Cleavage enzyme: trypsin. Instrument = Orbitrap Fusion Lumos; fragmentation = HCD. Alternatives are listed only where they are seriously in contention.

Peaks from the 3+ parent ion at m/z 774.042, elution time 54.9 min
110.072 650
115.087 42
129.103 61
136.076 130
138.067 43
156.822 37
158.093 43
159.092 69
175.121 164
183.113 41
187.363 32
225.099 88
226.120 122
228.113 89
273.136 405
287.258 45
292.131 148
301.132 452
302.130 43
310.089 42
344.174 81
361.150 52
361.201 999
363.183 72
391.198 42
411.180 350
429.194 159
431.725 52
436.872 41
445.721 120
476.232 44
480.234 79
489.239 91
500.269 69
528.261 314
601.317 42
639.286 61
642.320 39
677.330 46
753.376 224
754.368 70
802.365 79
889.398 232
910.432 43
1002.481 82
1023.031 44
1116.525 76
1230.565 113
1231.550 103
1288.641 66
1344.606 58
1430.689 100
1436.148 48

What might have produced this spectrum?
HYQVPQHSLNNLSYYDWR
Posterior probability: 99%

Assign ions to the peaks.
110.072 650 Imm-H
115.087 42 none
129.103 61 none
136.076 130 Imm-Y
138.067 43 none
156.822 37 none
158.093 43 y1-NH3
159.092 69 Imm-W
175.121 164 y1
183.113 41 none
187.363 32 none
225.099 88 int(HS)
226.120 122 int(PQ)
228.113 89 none
273.136 405 a2
287.258 45 none
292.131 148 int(YQ)
301.132 452 b2
302.130 43 none
310.089 42 none
344.174 81 y2-NH3
361.150 52 none
361.201 999 y2
363.183 72 int(PQH)
391.198 42 none
411.180 350 b3-H2O
429.194 159 b3
431.725 52 none
436.872 41 none
445.721 120 b7++
476.232 44 y3
480.234 79 b8-H2O++
489.239 91 b8++
500.269 69 a4
528.261 314 b4
601.317 42 none
639.286 61 y4
642.320 39 none
677.330 46 none
753.376 224 b6
754.368 70 none
802.365 79 y5
889.398 232 y6
910.432 43 none
1002.481 82 y7
1023.031 44 none
1116.525 76 y8
1230.565 113 y9
1231.550 103 none
1288.641 66 none
1344.606 58 none
1430.689 100 y11
1436.148 48 none

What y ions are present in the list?
y1, y2, y3, y4, y5, y6, y7, y8, y9 and y11.

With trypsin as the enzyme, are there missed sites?
Count: 0.